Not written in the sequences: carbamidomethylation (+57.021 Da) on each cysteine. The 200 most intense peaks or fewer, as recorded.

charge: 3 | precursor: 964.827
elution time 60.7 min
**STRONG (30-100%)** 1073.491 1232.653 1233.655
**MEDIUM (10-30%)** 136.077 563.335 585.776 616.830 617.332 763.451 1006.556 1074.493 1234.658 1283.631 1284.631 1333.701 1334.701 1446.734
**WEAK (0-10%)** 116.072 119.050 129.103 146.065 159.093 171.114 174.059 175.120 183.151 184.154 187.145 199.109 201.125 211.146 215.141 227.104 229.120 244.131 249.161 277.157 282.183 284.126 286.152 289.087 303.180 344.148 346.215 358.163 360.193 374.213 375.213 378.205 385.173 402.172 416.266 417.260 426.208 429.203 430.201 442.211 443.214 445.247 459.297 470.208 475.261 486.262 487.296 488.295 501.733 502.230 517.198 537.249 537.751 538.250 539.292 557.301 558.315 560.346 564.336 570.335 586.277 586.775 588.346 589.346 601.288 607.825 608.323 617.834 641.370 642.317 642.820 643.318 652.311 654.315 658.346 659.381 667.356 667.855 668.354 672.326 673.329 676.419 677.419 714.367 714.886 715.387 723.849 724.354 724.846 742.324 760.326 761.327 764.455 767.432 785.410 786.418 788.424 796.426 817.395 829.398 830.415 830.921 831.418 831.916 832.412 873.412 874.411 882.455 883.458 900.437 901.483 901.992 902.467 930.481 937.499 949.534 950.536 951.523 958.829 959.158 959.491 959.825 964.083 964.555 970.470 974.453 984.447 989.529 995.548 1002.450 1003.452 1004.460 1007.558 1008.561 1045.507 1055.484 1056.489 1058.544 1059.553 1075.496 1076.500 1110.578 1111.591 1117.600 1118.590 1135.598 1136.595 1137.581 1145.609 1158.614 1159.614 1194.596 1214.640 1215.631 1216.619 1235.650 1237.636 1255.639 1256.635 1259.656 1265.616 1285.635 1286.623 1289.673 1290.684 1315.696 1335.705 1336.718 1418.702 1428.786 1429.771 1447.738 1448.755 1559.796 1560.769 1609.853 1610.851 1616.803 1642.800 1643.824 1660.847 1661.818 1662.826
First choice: (ac)-MDIDKDLEAPLYLTPEGWSLFLQR (99%)
Formula: C133H202N30O40S; Theoretical neutral mass: 2891.4415 Da; Matched intensity: 87%; Cleavages seen: 22 of 23; Taxon: Homo sapiens; Precursor neutral mass: 2891.459 Da; Order not shown by the fragments: K5-D6
Annotation: {"136.077": "Imm-Y", "146.065": "a1", "159.093": "Imm-W", "171.114": "int. TP-CO", "174.059": "b1", "175.120": "y1", "183.151": "int. PL-CO", "184.154": "int. PL-CO+i", "187.145": "int. LT-CO", "199.109": "int. TP", "201.125": "int. SL", "211.146": "int. PL", "215.141": "int. LT", "227.104": "int. PE", "229.120": "int. DI", "244.131": "int. DK", "249.161": "int. LY-CO", "277.157": "int. LY", "282.183": "int. APL", "284.126": "int. PEG", "286.152": "y2-NH3", "289.087": "b2", "303.180": "y2", "344.148": "int. DID", "358.163": "int. DLE", "360.193": "int. YLT-H2O", "374.213": "int. PLY", "375.213": "int. PLY+i", "378.205": "int. YLT", "385.173": "int. TPEG", "402.172": "b3", "416.266": "y3", "429.203": "int. DLEA", "445.247": "int. APLY", "470.208": "int. PEGW", "475.261": "int. YLTP", "486.262": "int. KDLE", "487.296": "int. PLYL", "488.295": "int. PLYL+i", "501.733": "b8²⁺", "502.230": "b8²⁺+i", "517.198": "b4", "537.249": "b9²⁺", "537.751": "b9²⁺+i", "538.250": "b9²⁺+2i", "563.335": "y4", "564.336": "y4+i", "585.776": "b10²⁺", "586.277": "b10²⁺+i", "586.775": "b10²⁺+2i", "588.346": "int. PLYLT", "589.346": "int. PLYLT+i", "607.825": "y10-H2O²⁺", "608.323": "y10-NH3²⁺", "616.830": "y10²⁺", "617.332": "y10²⁺+i", "617.834": "y10²⁺+2i", "642.317": "b11²⁺", "642.820": "b11²⁺+i", "643.318": "b11²⁺+2i", "658.346": "y11-H2O²⁺", "667.356": "y11²⁺", "667.855": "y11²⁺+i", "668.354": "y11²⁺+2i", "676.419": "y5", "677.419": "y5+i", "714.886": "y12-H2O²⁺", "715.387": "y12-NH3²⁺", "723.849": "b12²⁺", "724.354": "b12²⁺+i", "760.326": "b6", "761.327": "b6+i", "763.451": "y6", "764.455": "y6+i", "796.426": "y13-H2O²⁺", "830.921": "b14²⁺", "831.418": "b14²⁺+i", "831.916": "b14²⁺+2i", "832.412": "b14²⁺+3i", "873.412": "b7", "874.411": "b7+i", "937.499": "y16-NH3²⁺", "949.534": "y7", "950.536": "y7+i", "958.829": "parent-H2O³⁺", "959.158": "parent-H2O³⁺+i", "959.491": "parent-H2O³⁺+2i", "959.825": "parent-H2O³⁺+3i", "974.453": "a8", "984.447": "b8-H2O", "989.529": "y8-NH3", "1002.450": "b8", "1003.452": "b8+i", "1004.460": "b8+2i", "1006.556": "y8", "1007.558": "y8+i", "1008.561": "y8+2i", "1055.484": "b9-H2O", "1056.489": "b9-H2O+i", "1073.491": "b9", "1074.493": "b9+i", "1075.496": "b9+2i", "1076.500": "b9+3i", "1135.598": "y9", "1136.595": "y9+i", "1214.640": "y10-H2O", "1215.631": "y10-NH3", "1232.653": "y10", "1233.655": "y10+i", "1234.658": "y10+2i", "1237.636": "y21-NH3²⁺", "1255.639": "a11", "1256.635": "a11+i", "1265.616": "b11-H2O", "1283.631": "b11", "1284.631": "b11+i", "1285.635": "b11+2i", "1315.696": "y11-H2O", "1333.701": "y11", "1334.701": "y11+i", "1335.705": "y11+2i", "1336.718": "y11+3i", "1428.786": "y12-H2O", "1429.771": "y12-NH3", "1446.734": "parent²⁺", "1609.853": "y13"}

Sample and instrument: Taxonomy: Homo sapiens. Precursors were fragmented using HCD.